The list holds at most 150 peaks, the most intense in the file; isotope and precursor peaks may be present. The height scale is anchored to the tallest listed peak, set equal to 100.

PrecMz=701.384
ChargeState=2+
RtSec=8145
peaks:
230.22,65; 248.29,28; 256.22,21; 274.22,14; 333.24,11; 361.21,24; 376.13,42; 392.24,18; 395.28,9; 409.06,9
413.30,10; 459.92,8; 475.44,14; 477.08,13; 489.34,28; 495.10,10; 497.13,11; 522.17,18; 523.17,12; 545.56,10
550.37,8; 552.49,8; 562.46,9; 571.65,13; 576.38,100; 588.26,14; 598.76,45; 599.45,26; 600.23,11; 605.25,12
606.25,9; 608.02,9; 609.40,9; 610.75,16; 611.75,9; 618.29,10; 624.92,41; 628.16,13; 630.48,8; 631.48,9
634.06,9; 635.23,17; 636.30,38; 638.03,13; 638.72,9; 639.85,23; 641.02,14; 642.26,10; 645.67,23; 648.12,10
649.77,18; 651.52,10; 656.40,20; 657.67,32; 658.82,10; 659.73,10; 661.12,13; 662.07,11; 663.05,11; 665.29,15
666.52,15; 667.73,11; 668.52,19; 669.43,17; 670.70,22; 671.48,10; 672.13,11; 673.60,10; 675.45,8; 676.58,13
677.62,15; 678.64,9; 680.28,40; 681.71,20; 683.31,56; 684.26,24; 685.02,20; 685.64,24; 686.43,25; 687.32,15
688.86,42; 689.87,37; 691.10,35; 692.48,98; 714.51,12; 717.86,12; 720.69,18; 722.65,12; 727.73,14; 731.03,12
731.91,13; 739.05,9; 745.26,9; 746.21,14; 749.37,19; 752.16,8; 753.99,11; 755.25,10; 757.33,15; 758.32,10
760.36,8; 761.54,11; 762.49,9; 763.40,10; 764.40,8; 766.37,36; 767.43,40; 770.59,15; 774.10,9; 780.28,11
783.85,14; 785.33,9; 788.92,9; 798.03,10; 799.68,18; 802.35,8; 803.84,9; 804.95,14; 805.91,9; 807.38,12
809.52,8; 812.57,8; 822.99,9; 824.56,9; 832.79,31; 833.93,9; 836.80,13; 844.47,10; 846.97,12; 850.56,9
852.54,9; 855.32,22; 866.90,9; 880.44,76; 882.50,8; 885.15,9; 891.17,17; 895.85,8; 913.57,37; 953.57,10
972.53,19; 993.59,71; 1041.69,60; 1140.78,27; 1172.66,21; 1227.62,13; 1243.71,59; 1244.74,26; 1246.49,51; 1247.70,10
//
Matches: {"[+229.1629]-MQFMLLFSR": "confident"}
Modifications: a TMT 6/10/11-plex tag on the N-terminus
Molecular formula: C62[13C]4H105N14[15N]O14S2
Explained intensity: 21%
Bond coverage: 8 of 8
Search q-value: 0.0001
From protein: AP-1 complex subunit sigma-2 (AP1S2, P56377)
Position in protein: 1-9
Protein's organism: Homo sapiens
Observed mass: 1400.753 Da
Stretches of unproven order: none
Fragment assignments:
- y(6), 766.37
- y(7), 913.57
- y(8), 1041.69
- b(1), 361.21
- b(2), 489.34
- b(3), 636.30
- b(4), 767.43
- b(5), 880.44
- b(6), 993.59
- b(7), 1140.78
- b(8), 1227.62
- a(1), 333.24
- b(4)-H2O or y(6)-NH3, 749.37
- parent-H2O 2+, 692.48

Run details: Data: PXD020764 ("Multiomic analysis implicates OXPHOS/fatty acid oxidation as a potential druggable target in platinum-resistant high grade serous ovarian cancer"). Derived from Homo sapiens. Recorded for this sample: material: cells; health: high grade serous ovarian cancer; extract: acetyl-lysine peptide enrichment (acetylome); multiplexed conditions: cell line pairs (platinum-sensitive and resistant), carboplatin 8 h, 24 h or vehicle, plus bridge channel. Protease for the digest: trypsin. Run on Orbitrap Fusion, fragmented with CID. Fragment m/z values are accurate only to about 0.5.